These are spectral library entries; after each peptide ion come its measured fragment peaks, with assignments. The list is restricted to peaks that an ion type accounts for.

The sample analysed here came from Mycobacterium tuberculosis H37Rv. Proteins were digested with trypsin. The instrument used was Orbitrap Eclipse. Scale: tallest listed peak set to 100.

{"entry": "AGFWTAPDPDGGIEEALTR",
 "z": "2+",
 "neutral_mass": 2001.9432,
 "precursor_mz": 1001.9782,
 "Mz": [120.081, 141.102, 159.091, 169.097, 175.119, 185.092, 187.144, 213.087, 215.139, 252.134, 270.145, 276.137, 276.166, 288.134, 334.155, 341.162, 359.173, 434.222, 460.288, 462.215, 535.265, 545.251, 563.262, 579.293, 606.306, 616.290, 634.301, 685.337, 718.381, 720.856, 721.357, 945.500, 1060.526, 1140.555, 1157.580, 1272.593, 1369.660, 1440.705, 1441.705, 1541.748],
 "height": [10, 3, 26, 6, 4, 3, 18, 4, 11, 14, 9, 3, 4, 4, 7, 5, 6, 3, 5, 5, 3, 12, 7, 10, 5, 19, 10, 10, 4, 5, 5, 32, 3, 3, 100, 4, 72, 11, 13, 4],
 "annotation": ["imm(F)", "int. AP-CO", "imm(W)", "int. AP", "y1+", "int. PD-CO", "int. LT-CO", "int. PD", "int. LT", "int. TAP-H2O", "int. TAP", "b3+", "y2+", "int. WT", "int. FW", "int. WTA-H2O", "int. WTA", "a4+", "y4+", "b4+", "a5+", "b5-H2O+", "b5+", "y11++", "a6+", "b6-H2O+", "b6+", "y13++", "y6+", "y14++", "y14++ 13C", "y9+", "y10+", "y11-NH3+", "y11+", "y12+", "y13+", "y14+", "y14+ 13C", "y15+"]}
Conf.: firm

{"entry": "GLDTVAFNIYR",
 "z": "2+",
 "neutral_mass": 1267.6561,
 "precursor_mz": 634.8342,
 "Mz": [120.081, 136.075, 143.118, 158.093, 171.113, 175.119, 254.149, 272.162, 338.183, 369.176, 387.187, 565.310, 712.381, 783.416, 882.482, 983.527, 1098.555],
 "height": [58, 17, 38, 7, 23, 31, 22, 10, 9, 22, 35, 21, 49, 100, 36, 16, 25],
 "annotation": ["imm(F)", "imm(Y)", "a2+", "y1-NH3+", "b2+", "y1+", "int. TVA-H2O", "int. TVA", "y2+", "b4-H2O+", "b4+", "y4+", "y5+", "y6+", "y7+", "y8+", "y9+"]}
Conf.: firm